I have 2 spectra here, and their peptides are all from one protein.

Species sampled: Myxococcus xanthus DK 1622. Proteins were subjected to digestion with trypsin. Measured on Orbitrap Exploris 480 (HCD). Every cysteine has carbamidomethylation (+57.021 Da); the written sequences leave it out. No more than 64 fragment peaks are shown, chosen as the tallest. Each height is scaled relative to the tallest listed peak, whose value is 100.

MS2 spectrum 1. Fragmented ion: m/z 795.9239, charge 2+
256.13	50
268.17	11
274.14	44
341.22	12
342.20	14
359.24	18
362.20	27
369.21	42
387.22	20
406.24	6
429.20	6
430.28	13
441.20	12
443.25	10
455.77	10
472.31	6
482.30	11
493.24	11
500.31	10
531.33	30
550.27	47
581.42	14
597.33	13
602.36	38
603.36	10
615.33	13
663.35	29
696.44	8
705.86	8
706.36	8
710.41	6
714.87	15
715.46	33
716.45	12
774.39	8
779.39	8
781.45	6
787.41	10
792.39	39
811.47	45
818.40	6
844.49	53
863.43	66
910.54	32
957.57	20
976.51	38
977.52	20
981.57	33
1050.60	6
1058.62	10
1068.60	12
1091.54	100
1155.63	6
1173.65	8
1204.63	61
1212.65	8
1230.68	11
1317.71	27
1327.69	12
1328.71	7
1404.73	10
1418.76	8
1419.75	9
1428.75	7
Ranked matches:
* TATLLDLAEIGMSQK: confident
Labelled peaks: 362.20 [y3], 493.24 [y4], 550.27 [y5], 663.35 [y6], 792.39 [y7], 863.43 [y8], 976.51 [y9], 1091.54 [y10], 1204.63 [y11], 1317.71 [y12], 1418.76 [y13], 274.14 [b3], 387.22 [b4], 500.31 [b5], 615.33 [b6], 774.39 [y7-H2O], 256.13 [b3-H2O], 369.21 [b4-H2O], 482.30 [b5-H2O], 597.33 [b6-H2O], 710.41 [b7-H2O], 781.45 [b8-H2O], 472.31 [a5], 787.41 [parent-NH3++], 342.20 [int LLD], 429.20 [int DLAE], 443.25 [int TLLD]
Apparently also in the isolation window: RVLIVDDVASSGDTLELATALAR, charge 3, m/z 795.77; its peaks: 430.28 [y4], 531.33 [y5], 602.36 [y6], 696.44 [b6], 811.47 [b7], 844.49 [y8], 910.54 [b8], 957.57 [y9], 981.57 [b9], 1058.62 [y10], 1155.63 [b11], 1173.65 [y11], 1212.65 [b12], 1327.69 [b13], 1404.73 [y14]

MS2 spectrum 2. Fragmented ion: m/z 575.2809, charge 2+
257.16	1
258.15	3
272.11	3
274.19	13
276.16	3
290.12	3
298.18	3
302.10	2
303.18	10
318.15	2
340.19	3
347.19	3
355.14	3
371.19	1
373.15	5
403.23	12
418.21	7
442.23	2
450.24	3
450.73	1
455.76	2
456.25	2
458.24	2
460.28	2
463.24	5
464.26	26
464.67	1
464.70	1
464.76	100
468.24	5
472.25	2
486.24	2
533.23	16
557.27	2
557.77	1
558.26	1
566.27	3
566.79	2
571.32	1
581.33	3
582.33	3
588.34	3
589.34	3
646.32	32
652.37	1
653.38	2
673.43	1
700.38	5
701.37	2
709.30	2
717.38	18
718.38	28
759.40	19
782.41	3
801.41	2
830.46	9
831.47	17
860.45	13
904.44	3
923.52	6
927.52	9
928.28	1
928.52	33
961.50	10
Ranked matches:
* GMTTLLDDGAR: confident
Labelled peaks: 303.18 [y3], 418.21 [y4], 533.23 [y5], 646.32 [y6], 759.40 [y7], 860.45 [y8], 961.50 [y9], 290.12 [b3], 472.25 [y9-H2O++], 272.11 [b3-H2O], 373.15 [b4-H2O], 486.24 [b5-H2O], 566.27 [parent-H2O++]
Apparently also in the isolation window: GYPIEQLAEK, charge 2, m/z 574.30; its peaks: 276.16 [y2], 318.15 [b3], 347.19 [y3], 460.28 [y4], 588.34 [y5], 717.38 [y6], 830.46 [y7], 927.52 [y8]

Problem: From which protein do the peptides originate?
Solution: protein-secreting ATPase (gspE, Q1D9E1).

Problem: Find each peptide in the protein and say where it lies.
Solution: TATLLDLAEIGMSQK (324-338), GMTTLLDDGAR (575-585).

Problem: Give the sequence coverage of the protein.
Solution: The coverage comes to 26 of 605 residues, or 4%.